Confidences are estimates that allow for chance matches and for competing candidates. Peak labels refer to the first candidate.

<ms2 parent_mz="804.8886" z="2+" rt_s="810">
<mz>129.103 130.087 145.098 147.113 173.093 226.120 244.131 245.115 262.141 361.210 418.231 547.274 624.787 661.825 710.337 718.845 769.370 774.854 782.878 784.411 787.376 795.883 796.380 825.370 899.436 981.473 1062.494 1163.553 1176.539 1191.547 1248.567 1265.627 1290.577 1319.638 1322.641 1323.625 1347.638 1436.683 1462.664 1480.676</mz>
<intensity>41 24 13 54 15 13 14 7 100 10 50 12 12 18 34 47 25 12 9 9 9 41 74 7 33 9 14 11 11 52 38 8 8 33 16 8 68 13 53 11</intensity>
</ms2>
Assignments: y(2)+ = 262.141 | p-NH3++ = 796.380 | b(13)+ = 1347.638 | y(1)+ = 147.113 | b(14)+ = 1462.664 | b(11)+ = 1191.547 | y(4)+ = 418.231 | y(13)++ = 718.845 | y(1)-H2O+ = 129.103 | p-H2O++ = 795.883 | b(12)+ = 1248.567 | y(6)+ = 710.337 | a(13)+ = 1319.638 | b(9)+ = 899.436 | y(14)++ = 769.370 | y(1)-NH3+ = 130.087 | y(12)++ = 661.825 | y(12)+ = 1322.641 | b(2)+ = 173.093 | b(10)+ = 1062.494 | y(2)-H2O+ = 244.131 | y(13)+ = 1436.683 | a(2)+ = 145.098 | b(12)++ = 624.787 | y(5)+ = 547.274 | a(11)+ = 1163.553 | y(3)+ = 361.210 | y(8)+ = 981.473 | b(8)+ = 784.411 | y(11)+ = 1265.627 | y(7)+ = 825.370 | y(2)-NH3+ = 245.115
Likeliest peptide: ATNGGNIRDYEGVDK
Certainty: 0.99
Alternatives: none found
Mods: none | Molecular formula: C66H105N21O26 | Calculated monoisotopic mass: 1607.7540 Da | Error: +5.4 ppm | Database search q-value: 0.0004 | From protein: Iron-containing alcohol dehydrogenase (GFC01_00315, A0A6N7IMC2) | Position in protein: 115-129 | Precursor neutral mass: 1607.763 Da | Cleavage: one end was not made by the enzyme

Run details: The sample derives from Desulfofundulus sp. TPOSR. Sample conditions: strain: TPOSR (DSM 110707); genome: GCF_011393055.1; material: cells; time: mid-exponential phase. The proteins underwent trypsin digestion. Instrument: Orbitrap Exploris 480; fragmentation: HCD.